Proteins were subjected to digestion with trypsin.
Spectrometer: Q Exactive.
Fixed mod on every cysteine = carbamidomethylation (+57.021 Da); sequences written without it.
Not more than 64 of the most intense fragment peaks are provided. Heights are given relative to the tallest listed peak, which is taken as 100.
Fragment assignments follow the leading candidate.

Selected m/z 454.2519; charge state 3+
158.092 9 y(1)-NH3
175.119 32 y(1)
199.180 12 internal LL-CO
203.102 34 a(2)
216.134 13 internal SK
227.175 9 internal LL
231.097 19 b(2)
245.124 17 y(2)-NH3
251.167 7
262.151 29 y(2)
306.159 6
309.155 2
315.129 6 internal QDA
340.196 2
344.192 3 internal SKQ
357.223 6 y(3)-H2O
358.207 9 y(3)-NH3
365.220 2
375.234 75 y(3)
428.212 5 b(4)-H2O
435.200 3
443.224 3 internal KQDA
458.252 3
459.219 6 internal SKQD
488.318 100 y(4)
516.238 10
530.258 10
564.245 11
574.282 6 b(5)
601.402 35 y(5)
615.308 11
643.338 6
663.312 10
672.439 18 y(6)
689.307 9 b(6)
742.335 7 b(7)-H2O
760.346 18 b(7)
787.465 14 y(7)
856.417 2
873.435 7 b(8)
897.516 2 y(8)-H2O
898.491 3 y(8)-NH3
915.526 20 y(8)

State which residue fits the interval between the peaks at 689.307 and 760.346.
A difference of 71.039 is observed; it matches alanine (A), residue mass 71.037.

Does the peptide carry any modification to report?
None to report.

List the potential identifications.
TESKQDALLLSR - 0.99

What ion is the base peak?
m/z 488.318 = y(4); the last 4 residues (LLSR), charge 1+.